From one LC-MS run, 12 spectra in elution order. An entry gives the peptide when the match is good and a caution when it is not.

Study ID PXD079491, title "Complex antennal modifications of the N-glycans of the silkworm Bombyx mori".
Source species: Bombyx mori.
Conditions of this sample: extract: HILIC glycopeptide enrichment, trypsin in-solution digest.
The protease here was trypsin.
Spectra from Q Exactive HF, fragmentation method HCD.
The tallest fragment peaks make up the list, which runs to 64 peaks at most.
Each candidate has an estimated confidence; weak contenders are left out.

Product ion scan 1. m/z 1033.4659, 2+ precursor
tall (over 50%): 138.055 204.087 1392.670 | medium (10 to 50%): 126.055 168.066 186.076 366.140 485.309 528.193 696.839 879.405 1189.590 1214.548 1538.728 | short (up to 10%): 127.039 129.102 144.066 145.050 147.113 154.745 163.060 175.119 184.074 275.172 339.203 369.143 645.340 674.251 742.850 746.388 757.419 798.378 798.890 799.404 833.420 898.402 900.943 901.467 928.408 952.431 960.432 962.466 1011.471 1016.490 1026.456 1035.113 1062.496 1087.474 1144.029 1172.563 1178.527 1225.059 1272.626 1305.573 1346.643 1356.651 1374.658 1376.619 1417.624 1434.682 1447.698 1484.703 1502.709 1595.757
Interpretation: LN[Glycan:HexNAc2Hex2Fuc1]ESTC[Carbamidomethyl]PIQK (0.90)
PTMs: an N-glycan of composition HexNAc2Hex2Fuc1 on N2 and carbamidomethylation on C6
Formula: C83H140N16O42S
From protein: Alpha-mannosidase (A0A8R1WHJ5)
Species: Bombyx mori
Measured neutral mass: 2064.917 Da
Stretches of unproven order: L1-N2, P7-I8
Identified fragments:
129.102	y1-H2O+
138.055	HexNAc fragment oxonium
144.066	HexNAc fragment oxonium
147.113	y1+
168.066	HexNAc-2H2O oxonium
186.076	HexNAc-H2O oxonium
204.087	HexNAc oxonium
275.172	y2+
339.203	internal PIQ
366.140	HexHexNAc oxonium
485.309	y4+
528.193	Hex2HexNAc oxonium
645.340	y5+
696.839	Y1++
746.388	y6+
798.378	Y2++
833.420	y7+
879.405	Y3++
898.402	b8-NH3+
960.432	Y4++
962.466	y8+
1026.456	b9-NH3+
1189.590	Y0+
1392.670	Y1+
1538.728	Y1+Fuc+
1595.757	Y2+

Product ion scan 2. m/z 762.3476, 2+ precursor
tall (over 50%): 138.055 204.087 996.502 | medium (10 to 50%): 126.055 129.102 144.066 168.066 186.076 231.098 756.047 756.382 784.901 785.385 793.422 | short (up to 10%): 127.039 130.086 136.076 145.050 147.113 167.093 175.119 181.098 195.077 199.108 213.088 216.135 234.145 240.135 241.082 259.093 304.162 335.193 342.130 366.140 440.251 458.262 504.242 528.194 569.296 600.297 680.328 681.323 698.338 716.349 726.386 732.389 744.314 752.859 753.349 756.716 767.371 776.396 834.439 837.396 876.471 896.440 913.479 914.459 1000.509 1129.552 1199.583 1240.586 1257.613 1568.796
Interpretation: unknown
Measured neutral mass: 1522.681 Da

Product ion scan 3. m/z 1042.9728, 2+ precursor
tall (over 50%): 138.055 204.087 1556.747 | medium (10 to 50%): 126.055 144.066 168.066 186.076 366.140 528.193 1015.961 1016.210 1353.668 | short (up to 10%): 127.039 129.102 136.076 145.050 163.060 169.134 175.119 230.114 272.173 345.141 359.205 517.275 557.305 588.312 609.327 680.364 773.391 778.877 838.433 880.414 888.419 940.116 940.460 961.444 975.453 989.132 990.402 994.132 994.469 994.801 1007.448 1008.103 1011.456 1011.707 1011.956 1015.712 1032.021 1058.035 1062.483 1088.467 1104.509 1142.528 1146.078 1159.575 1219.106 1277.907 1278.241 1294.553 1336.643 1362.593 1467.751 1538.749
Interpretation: VNSN[Glycan:HexNAc2Hex2]TSAAFTVDK as its M+1 isotope (0.90)
PTMs: an N-glycan of composition HexNAc2Hex2 on N4
Formula: C85H138N18O42
From protein: Spondin-1 (A0A8R2ALG5)
Species: Bombyx mori
Measured neutral mass: 2083.931 Da (M+1 peak)
Stretches of unproven order: V1-T5, S6-A7, F9-K13
Identified fragments:
129.102	y1-H2O+
138.055	HexNAc fragment oxonium
144.066	HexNAc fragment oxonium
168.066	HexNAc-2H2O oxonium
186.076	HexNAc-H2O oxonium
204.087	HexNAc oxonium
230.114	internal SAA
366.140	HexHexNAc oxonium
528.193	Hex2HexNAc oxonium
609.327	y5+
680.364	y6+
778.877	Y1++
838.433	y8+
880.414	Y2++
961.444	Y3++
975.453	b10-H2O+
1353.668	Y0+
1556.747	Y1+

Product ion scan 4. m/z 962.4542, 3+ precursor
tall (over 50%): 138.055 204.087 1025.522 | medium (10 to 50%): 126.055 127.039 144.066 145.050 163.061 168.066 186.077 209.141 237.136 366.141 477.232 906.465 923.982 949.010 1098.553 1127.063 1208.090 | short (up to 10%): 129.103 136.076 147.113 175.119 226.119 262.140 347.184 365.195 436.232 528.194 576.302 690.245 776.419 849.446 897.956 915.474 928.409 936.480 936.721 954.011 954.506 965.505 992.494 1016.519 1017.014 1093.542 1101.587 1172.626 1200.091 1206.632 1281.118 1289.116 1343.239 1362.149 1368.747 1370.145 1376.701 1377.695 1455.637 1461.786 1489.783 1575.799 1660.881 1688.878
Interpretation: KNNLGNITSESIVSQDK plus an N-glycan near 1038 Da; its composition is open (0.90)
Measured neutral mass: 2884.341 Da
Identified fragments:
129.103	y1-H2O+
138.055	HexNAc fragment oxonium
144.066	HexNAc fragment oxonium
147.113	y1+
168.066	HexNAc-2H2O oxonium
186.077	HexNAc-H2O oxonium
204.087	HexNAc oxonium
226.119	b2-NH3+
262.140	y2+
366.141	HexHexNAc oxonium
477.232	y4+
528.194	Hex2HexNAc oxonium
576.302	y5+
776.419	y7+
923.982	Y0++
992.494	y9+
1025.522	Y1++
1093.542	y10+
1098.553	Y1+Fuc++
1127.063	Y2++
1200.091	Y2+Fuc++
1206.632	y11+
1208.090	Y3++
1289.116	Y4++
1370.145	Y5++
1377.695	y13+

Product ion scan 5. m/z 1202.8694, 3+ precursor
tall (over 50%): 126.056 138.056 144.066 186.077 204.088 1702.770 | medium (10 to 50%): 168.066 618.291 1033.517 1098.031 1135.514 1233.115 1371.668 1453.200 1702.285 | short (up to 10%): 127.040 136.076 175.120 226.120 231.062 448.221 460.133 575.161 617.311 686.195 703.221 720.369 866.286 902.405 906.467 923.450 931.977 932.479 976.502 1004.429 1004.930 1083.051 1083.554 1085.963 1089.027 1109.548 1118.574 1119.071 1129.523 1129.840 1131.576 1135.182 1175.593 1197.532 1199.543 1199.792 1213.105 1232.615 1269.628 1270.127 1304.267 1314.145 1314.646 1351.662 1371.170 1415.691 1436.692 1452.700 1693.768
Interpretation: no reliable match
Measured neutral mass: 3605.586 Da

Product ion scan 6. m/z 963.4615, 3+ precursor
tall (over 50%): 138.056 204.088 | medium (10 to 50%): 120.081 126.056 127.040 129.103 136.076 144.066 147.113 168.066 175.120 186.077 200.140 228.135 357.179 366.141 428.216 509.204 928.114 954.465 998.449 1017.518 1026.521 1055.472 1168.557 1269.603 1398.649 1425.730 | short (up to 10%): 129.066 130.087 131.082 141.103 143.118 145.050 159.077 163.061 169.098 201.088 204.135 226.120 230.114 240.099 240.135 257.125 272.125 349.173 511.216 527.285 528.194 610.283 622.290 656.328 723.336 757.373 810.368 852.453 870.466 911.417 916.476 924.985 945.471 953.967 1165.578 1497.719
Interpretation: unassigned
Measured neutral mass: 2887.363 Da

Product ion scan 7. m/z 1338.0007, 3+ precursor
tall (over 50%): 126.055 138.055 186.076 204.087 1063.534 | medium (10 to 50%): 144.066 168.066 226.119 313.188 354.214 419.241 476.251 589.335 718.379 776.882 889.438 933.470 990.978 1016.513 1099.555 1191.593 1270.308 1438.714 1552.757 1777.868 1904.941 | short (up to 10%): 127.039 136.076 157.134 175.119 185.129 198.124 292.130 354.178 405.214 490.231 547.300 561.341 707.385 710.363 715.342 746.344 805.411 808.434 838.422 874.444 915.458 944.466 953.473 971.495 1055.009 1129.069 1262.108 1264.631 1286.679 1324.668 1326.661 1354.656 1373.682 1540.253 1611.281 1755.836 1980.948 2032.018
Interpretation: ALQYIESQPQKPQQTYQPQPTYQPQQYQPFR + O-linked sugar of composition HexNAc1 (+203.079 Da) (site open) (0.90)
Measured neutral mass: 4010.980 Da
Identified fragments:
136.076	Y immonium
138.055	HexNAc fragment oxonium
144.066	HexNAc fragment oxonium
157.134	a2+
168.066	HexNAc-2H2O oxonium
175.119	y1+
185.129	b2+
186.076	HexNAc-H2O oxonium
198.124	internal QP-CO
204.087	HexNAc oxonium
226.119	internal QP
292.130	internal QY
313.188	b3+
354.178	internal QPQ
354.214	internal PQK
405.214	internal LQY
419.241	y3+
476.251	b4+
490.231	internal TYQP
547.300	y4+
561.341	a5+
589.335	b5+
707.385	internal PQKPQQ
710.363	y5+
715.342	internal PQPTYQ
718.379	b6+
746.344	internal PQQTYQ
776.882	y12++
805.411	b7+
838.422	y6+
889.438	y14++
915.458	b8-H2O+
933.470	b8+
944.466	y15-H2O++
953.473	y15++
1016.513	b17++
1063.534	y8+
1129.069	b19++
1191.593	y9+
1262.108	y20++
1270.308	Y0+++
1286.679	b11+
1354.656	y10+
1373.682	b23++
1438.714	y23++
1552.757	y12+
1777.868	y14+
1904.941	Y0++
2032.018	b17+

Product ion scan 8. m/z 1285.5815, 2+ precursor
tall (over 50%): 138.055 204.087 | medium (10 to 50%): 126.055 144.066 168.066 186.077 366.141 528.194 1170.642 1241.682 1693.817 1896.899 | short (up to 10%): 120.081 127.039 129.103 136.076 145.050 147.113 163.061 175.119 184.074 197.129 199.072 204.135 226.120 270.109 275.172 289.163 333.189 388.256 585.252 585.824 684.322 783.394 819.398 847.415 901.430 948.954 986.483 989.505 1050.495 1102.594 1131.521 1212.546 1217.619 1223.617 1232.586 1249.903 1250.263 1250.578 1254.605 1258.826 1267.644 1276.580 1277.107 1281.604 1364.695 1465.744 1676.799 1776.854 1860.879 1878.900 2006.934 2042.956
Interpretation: NNTFDLGINSLTDNR with an N-glycan of about 876 Da, composition not settled (0.90)
Measured neutral mass: 2569.148 Da
Identified fragments:
120.081	F immonium
138.055	HexNAc fragment oxonium
144.066	HexNAc fragment oxonium
168.066	HexNAc-2H2O oxonium
175.119	y1+
186.077	HexNAc-H2O oxonium
204.087	HexNAc oxonium
289.163	y2+
366.141	HexHexNAc oxonium
528.194	Hex2HexNAc oxonium
819.398	y7+
847.415	Y0++
948.954	Y1++
989.505	y9+
1050.495	Y2++
1102.594	y10+
1131.521	Y3++
1212.546	Y4++
1217.619	y11+
1364.695	y12+
1465.744	y13+
1693.817	Y0+
1896.899	Y1+
2042.956	Y1+Fuc+

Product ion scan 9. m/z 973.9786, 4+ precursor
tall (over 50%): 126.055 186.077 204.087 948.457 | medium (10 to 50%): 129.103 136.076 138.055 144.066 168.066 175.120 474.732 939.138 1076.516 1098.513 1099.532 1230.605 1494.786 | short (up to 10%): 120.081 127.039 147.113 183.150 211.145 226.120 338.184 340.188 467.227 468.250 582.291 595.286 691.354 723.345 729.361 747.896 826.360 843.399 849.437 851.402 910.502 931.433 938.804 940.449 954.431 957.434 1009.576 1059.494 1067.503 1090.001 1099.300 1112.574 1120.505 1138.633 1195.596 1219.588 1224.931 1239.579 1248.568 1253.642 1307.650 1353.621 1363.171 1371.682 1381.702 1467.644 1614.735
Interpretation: VS[Glycan:O-HexNAc1]LKPEQQVEDQLPLEQNFNNYQPQQQEYR (0.90)
PTMs: O-linked sugar of composition HexNAc1 on S2
Formula: C169H258N46O60
From protein: Putative cuticle protein (BmorCPR34, C0H6M6)
Species: Bombyx mori
Measured neutral mass: 3891.885 Da
Stretches of unproven order: V1-Q8, E10-D11, P14-N18, F19-N20
Identified fragments:
120.081	F immonium
136.076	Y immonium
138.055	HexNAc fragment oxonium
144.066	HexNAc fragment oxonium
168.066	HexNAc-2H2O oxonium
175.120	y1+
183.150	internal LP-CO
186.077	HexNAc-H2O oxonium
204.087	HexNAc oxonium
211.145	internal LP
226.120	internal QP
338.184	y2+
340.188	internal PLE
467.227	y3+
468.250	internal PLEQ
474.732	y7++
582.291	internal PEQQV
595.286	y4+
691.354	b12++
723.345	y5+
729.361	internal PLEQNF
747.896	b13++
851.402	y6+
910.502	b8+
931.433	y7-NH3+
948.457	y7+
1009.576	b9+
1059.494	y8-NH3+
1076.516	y8+
1090.001	y17-NH3++
1098.513	y17++
1230.605	Y0+++
1239.579	y9+
1253.642	b11+
1307.650	b22++
1353.621	y10+
1363.171	b23-NH3++
1371.682	b23++
1381.702	b12+
1494.786	b13+
1614.735	y12+

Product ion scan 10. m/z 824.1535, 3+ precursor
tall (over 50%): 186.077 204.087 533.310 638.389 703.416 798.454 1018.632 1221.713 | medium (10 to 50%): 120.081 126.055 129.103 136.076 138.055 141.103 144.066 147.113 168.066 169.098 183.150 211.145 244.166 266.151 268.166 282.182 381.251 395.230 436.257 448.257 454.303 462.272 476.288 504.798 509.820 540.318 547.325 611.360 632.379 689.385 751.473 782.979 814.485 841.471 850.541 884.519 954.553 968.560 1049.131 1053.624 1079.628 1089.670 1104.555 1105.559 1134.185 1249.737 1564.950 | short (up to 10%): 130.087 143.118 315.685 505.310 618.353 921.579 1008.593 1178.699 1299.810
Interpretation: VAPPAPVAPPAPIAPAVLPS[Glycan:O-HexNAc1]PLPK (0.90)
PTMs: O-linked sugar of composition HexNAc1 on S20
Formula: C118H192N26O31
From protein: Putative cuticle protein (BmorCPR127, C0H6W9)
Species: Bombyx mori
Measured neutral mass: 2469.439 Da
Stretches of unproven order: V1-A2, P4-A5, P9-A11, P12-I13, P19-S20, P21-L22
Identified fragments:
129.103	y1-H2O+
130.087	y1-NH3+
138.055	HexNAc fragment oxonium
141.103	internal AP-CO
143.118	a2+
144.066	HexNAc fragment oxonium
147.113	y1+
168.066	HexNAc-2H2O oxonium
169.098	internal AP
183.150	internal PI-CO
186.077	HexNAc-H2O oxonium
204.087	HexNAc oxonium
211.145	internal PI
244.166	y2+
266.151	internal APP
268.166	b3+
282.182	internal API
381.251	internal PAVL
395.230	internal LPSP
436.257	b5+
454.303	y4+
462.272	internal PPAPV
476.288	internal PPAPI
509.820	y10++
533.310	b6+
547.325	internal PPAPIA
632.379	b7+
638.389	y6+
703.416	b8+
751.473	y7+
782.979	y16++
850.541	y8+
921.579	y9+
968.560	b11+
1018.632	y10+
1049.131	y22++
1089.670	y11+
1134.185	Y0++
1178.699	b13+
1249.737	b14+
1299.810	y13+
1564.950	y16+

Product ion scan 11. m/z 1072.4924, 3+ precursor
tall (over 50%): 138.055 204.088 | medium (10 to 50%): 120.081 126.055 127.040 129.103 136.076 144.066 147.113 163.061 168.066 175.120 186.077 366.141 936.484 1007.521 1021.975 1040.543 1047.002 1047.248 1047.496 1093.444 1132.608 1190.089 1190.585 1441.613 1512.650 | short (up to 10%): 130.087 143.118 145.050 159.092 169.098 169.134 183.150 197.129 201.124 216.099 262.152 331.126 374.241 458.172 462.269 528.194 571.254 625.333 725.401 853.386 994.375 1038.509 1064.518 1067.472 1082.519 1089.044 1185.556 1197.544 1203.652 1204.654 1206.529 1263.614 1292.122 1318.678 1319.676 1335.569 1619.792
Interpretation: no confident match
Measured neutral mass: 3214.455 Da

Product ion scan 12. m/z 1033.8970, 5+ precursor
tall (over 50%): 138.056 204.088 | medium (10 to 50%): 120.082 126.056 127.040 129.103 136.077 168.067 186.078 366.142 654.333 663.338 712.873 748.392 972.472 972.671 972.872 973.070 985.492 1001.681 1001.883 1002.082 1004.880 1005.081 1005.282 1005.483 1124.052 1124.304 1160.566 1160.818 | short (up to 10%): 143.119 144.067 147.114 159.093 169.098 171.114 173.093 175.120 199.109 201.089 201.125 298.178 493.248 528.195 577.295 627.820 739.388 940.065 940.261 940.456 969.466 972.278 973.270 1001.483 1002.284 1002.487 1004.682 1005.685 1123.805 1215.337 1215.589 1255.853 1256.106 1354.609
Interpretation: TPVSEDKIDPATAVAMFNVIFFQGHWHVPFNASETEEK with an N-glycan of about 876 Da, composition not settled (0.90)
Measured neutral mass: 5164.449 Da
Identified fragments:
120.082	F immonium
129.103	y1-H2O+
138.056	HexNAc fragment oxonium
144.067	HexNAc fragment oxonium
147.114	y1+
159.093	W immonium
168.067	HexNAc-2H2O oxonium
169.098	internal PA
171.114	a2+
173.093	internal AT
186.078	HexNAc-H2O oxonium
199.109	b2+
204.088	HexNAc oxonium
298.178	b3+
366.142	HexHexNAc oxonium
493.248	b9++
528.195	Hex2HexNAc oxonium
577.295	b11++
627.820	b12++
654.333	b13-H2O++
663.338	b13++
712.873	b14++
739.388	b15-H2O++
748.392	b15++
972.278	Y3^5
972.472	Y3^5 isotope
972.671	Y3^5 2nd isotope
972.872	Y3^5 3rd isotope
985.492	b9+
1004.682	Y4^5
1004.880	Y4^5 isotope
1005.081	Y4^5 2nd isotope
1005.282	Y4^5 3rd isotope
1123.805	Y1++++
1124.052	Y1++++ isotope
1124.304	Y1++++ 2nd isotope